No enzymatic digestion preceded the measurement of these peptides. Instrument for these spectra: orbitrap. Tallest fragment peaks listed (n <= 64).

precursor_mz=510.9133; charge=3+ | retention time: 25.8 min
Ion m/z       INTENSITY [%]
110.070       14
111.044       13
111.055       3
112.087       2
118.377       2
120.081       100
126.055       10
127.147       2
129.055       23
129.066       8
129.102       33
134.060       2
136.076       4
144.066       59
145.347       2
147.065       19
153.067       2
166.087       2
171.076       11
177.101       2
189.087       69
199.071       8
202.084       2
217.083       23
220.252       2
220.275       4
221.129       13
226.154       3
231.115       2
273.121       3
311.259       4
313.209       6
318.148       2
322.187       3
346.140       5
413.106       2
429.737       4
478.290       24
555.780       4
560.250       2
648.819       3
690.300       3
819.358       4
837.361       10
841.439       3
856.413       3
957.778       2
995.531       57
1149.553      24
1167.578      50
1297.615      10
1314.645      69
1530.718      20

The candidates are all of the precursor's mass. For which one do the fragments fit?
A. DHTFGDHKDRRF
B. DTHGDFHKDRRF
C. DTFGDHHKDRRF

Answer: C
Tally of matched b and y ions: 4 for A, 6 for B and 9 for C.

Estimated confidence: high, 99%
Fragment matches: 110.07 [imm. H] | 112.09 [imm. R-NH3] | 120.08 [imm. F] | 166.09 [y1+] | 189.09 [a2+] | 199.07 [b2-H2O+] | 217.08 [b2+] | 313.21 [internal RR] | 322.19 [y2+] | 346.14 [b3-H2O+] | 429.74 [y6++] | 478.29 [y3+] | 555.78 [y8++] | 648.82 [y10-H2O++] | 841.44 [y6-NH3+] | 995.53 [y7+] | 1149.55 [y9-H2O+] | 1167.58 [y9+] | 1297.62 [y10-NH3+] | 1314.65 [y10+] | 1530.72 [precursor+]